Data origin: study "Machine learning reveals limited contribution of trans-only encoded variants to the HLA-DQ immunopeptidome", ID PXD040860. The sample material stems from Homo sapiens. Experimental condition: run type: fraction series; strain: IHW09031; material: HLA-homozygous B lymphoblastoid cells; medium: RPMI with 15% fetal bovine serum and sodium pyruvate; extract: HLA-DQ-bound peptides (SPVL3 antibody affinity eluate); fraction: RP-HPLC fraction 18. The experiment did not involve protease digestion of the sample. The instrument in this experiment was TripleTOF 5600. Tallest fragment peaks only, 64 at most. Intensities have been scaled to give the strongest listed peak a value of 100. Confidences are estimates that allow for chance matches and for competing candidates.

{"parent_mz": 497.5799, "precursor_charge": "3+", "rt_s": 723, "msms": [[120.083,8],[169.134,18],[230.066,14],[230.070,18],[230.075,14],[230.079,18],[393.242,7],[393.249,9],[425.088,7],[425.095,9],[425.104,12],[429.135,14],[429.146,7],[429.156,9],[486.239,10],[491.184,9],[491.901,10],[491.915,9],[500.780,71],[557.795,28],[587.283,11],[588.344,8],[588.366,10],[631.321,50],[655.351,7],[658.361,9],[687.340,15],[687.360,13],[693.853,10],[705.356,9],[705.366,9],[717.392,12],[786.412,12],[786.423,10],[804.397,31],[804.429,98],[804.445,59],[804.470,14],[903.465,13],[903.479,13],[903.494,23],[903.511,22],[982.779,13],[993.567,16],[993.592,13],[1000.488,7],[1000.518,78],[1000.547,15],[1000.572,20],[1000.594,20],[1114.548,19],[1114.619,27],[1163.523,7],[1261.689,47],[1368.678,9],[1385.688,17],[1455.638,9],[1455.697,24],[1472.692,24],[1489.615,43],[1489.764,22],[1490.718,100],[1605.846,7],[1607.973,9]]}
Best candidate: DNFNPVSEERGKV (confidence 99%)
Mods: none | Molecular formula: C63H99N19O23 | Theoretical neutral mass: 1489.7161 Da | Precursor error: +1.2 ppm | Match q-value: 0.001 | Protein: Cation-dependent mannose-6-phosphate receptor (M6PR, P20645) | Residues: 152-164 | Taxon: Homo sapiens | Stretches of unproven order: D1-N2, E9-K12
Fragment annotation:
p: 1490.718
y7: 804.429
y9²⁺: 500.780
y11²⁺: 631.321
y11: 1261.689
y10²⁺: 557.795
y10: 1114.619
y8: 903.494
b2: 230.079
y9: 1000.547
b12²⁺: 687.340
y7-H2O: 786.412
y6: 717.392
p-NH3³⁺: 491.901
b4: 491.184
immonium F: 120.083
y5: 588.344